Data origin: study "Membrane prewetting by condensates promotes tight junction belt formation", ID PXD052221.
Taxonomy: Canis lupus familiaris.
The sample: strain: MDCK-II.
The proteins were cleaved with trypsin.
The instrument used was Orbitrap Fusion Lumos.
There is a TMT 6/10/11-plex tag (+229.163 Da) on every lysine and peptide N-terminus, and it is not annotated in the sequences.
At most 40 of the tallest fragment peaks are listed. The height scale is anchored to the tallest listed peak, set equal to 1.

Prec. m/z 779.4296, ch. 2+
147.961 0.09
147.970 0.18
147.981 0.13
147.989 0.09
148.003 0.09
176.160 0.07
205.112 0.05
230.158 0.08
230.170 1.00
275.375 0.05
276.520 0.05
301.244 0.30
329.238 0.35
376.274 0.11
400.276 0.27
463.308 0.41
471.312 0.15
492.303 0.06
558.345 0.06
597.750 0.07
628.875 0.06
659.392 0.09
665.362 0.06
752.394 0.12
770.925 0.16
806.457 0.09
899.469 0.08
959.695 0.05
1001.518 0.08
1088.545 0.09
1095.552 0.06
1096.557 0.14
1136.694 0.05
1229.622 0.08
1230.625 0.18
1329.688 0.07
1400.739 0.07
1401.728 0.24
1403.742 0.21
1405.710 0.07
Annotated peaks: 230.170 is tag ion; 301.244 is a1; 329.238 is b1; 376.274 is y1; 400.276 is b2; 463.308 is y2; 471.312 is b3; 558.345 is b4; 659.392 is b5; 665.362 is y4; 752.394 is y5; 806.457 is b6; 899.469 is y6; 1095.552 is b9; 1229.622 is y10
Top candidate: VAASTFSSDSK (prob. 0.99)
Explained intensity: 56%
Backbone bonds with an ion: 9 of 10
Order taken from the database: S8-D9